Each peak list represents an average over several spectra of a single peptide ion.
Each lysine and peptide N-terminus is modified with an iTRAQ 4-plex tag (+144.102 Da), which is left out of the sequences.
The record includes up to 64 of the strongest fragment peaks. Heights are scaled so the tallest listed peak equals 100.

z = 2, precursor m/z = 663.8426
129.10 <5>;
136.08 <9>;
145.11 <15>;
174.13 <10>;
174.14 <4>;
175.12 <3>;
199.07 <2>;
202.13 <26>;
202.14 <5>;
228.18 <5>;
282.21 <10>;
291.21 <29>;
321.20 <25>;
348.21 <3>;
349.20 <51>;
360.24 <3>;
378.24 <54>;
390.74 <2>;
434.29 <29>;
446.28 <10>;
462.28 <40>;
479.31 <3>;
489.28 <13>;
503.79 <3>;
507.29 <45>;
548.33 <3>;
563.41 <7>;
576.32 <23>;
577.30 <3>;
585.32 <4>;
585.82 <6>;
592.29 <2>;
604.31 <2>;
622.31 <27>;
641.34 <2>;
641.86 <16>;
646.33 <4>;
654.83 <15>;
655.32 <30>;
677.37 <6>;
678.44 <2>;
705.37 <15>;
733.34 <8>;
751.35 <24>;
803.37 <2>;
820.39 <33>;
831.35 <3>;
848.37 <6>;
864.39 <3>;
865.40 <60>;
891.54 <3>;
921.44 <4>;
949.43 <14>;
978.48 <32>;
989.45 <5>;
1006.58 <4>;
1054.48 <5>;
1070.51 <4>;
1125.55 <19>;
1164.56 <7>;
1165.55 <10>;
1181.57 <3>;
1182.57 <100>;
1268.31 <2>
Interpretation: GFLNEDESK (99%)
Modified residues: only the fixed ones
Elemental formula: C52[13C]6H91N13[15N]2O20
Theoretical neutral mass: 1325.6707 Da
Share of listed intensity explained: 72%
Bond coverage: 8 of 8
Order not fixed by the main ion series: none
Annotation:
129.10 <5> [unknown];
136.08 <9> [unknown];
145.11 <15> [intact tag];
174.13 <10> [a1];
174.14 <4> [unknown];
175.12 <3> [unknown];
199.07 <2> [unknown];
202.13 <26> [b1];
202.14 <5> [unknown];
228.18 <5> [unknown];
282.21 <10> [unknown];
291.21 <29> [y1];
321.20 <25> [a2];
348.21 <3> [unknown];
349.20 <51> [b2];
360.24 <3> [y2-H2O];
378.24 <54> [y2];
390.74 <2> [unknown];
434.29 <29> [a3];
446.28 <10> [unknown];
462.28 <40> [b3];
479.31 <3> [unknown];
489.28 <13> [y3-H2O];
503.79 <3> [unknown];
507.29 <45> [y3];
548.33 <3> [a4];
563.41 <7> [unknown];
576.32 <23> [b4];
577.30 <3> [unknown];
585.32 <4> [unknown];
585.82 <6> [unknown];
592.29 <2> [unknown];
604.31 <2> [y4-H2O];
622.31 <27> [y4];
641.34 <2> [unknown];
641.86 <16> [unknown];
646.33 <4> [unknown];
654.83 <15> [parent-H2O++];
655.32 <30> [parent-NH3++];
677.37 <6> [a5];
678.44 <2> [unknown];
705.37 <15> [b5];
733.34 <8> [y5-H2O];
751.35 <24> [y5];
803.37 <2> [b6-NH3];
820.39 <33> [b6];
831.35 <3> [unknown];
848.37 <6> [y6-NH3];
864.39 <3> [unknown];
865.40 <60> [y6];
891.54 <3> [unknown];
921.44 <4> [a7];
949.43 <14> [b7];
978.48 <32> [y7];
989.45 <5> [unknown];
1006.58 <4> [unknown];
1054.48 <5> [unknown];
1070.51 <4> [unknown];
1125.55 <19> [y8];
1164.56 <7> [unknown];
1165.55 <10> [unknown];
1181.57 <3> [unknown];
1182.57 <100> [unknown];
1268.31 <2> [unknown]

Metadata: The sample originates from Plasmodium falciparum. These are HCD spectra.